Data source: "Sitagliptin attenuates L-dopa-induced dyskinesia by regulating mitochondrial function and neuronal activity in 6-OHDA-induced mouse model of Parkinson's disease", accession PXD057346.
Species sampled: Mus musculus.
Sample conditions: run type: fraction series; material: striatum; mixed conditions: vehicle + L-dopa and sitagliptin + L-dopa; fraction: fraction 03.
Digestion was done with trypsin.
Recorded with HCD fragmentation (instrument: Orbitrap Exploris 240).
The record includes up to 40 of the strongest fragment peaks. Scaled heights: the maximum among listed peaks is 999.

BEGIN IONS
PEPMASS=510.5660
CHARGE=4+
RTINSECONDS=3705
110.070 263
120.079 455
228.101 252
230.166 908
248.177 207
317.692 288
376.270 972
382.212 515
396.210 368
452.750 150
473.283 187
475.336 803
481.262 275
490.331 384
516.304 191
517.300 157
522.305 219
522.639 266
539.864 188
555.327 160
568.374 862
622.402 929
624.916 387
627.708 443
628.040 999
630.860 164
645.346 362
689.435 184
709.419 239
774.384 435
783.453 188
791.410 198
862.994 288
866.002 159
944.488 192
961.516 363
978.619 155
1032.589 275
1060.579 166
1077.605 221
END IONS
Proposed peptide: [+229.1629]-RFEELGVK[+229.1629]FVK[+229.1629]
Confidence: very high, 99%
Monoisotopic mass: 2038.2548 Da
Precursor error: -9.7 ppm
Order not fixed by the main ion series: R1-E3
Assigned peaks: y1 = 376.27 | y2 = 475.34 | y3 = 622.40 | y4(2+) = 490.33 | y5(2+) = 539.86 | y6(2+) = 568.37 | y7(2+) = 624.92 | y8(2+) = 689.44 | b4 = 791.41 | b4(2+) = 396.21 | b5(2+) = 452.75 | b6 = 961.52 | b6(2+) = 481.26 | b7 = 1060.58 | b8(2+) = 709.42 | b8(3+) = 473.28 | b9(3+) = 522.31 | b10(3+) = 555.33 | b2-NH3 = 516.30 | b3-NH3 = 645.35 | b4-NH3 = 774.38 | b6-NH3 = 944.49 | a7 = 1032.59 | imm F = 120.08 | cleaved tag = 230.17 | b9(3+)+i = 522.64